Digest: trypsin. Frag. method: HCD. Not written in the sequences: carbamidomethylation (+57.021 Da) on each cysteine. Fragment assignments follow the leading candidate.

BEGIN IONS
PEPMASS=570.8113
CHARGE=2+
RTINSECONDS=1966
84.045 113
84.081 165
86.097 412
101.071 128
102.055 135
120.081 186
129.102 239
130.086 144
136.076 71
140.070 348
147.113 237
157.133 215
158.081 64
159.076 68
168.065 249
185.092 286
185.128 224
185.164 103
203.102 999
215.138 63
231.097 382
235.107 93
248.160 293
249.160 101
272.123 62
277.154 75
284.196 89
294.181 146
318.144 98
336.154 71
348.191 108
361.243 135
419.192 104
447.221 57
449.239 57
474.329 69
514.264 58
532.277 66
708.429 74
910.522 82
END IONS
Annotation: 147.113 is y1, 248.160 is y2, 361.243 is y3, 474.329 is y4, 708.429 is y6, 910.522 is y8, 231.097 is b2, 129.102 is y1-H2O, 130.086 is y1-NH3, 203.102 is a2, 215.138 is int. IT, 235.107 is int. SF, 318.144 is int. TSF-H2O, 336.154 is int. TSF, 348.191 is int. SFL, 449.239 is int. TSFL, 84.045 is imm. E-H2O, 84.081 is imm. K-NH3, 86.097 is imm. L/I, 102.055 is imm. E, 120.081 is imm. F
Hits:
  TETTSFLITK, 0.99
Calculated monoisotopic mass: 1139.6074 Da; Precursor mass error: +0.6 ppm; Bonds covered: 6 of 9; Precursor neutral mass: 1139.608 Da; Peptide ends: one end was not made by the enzyme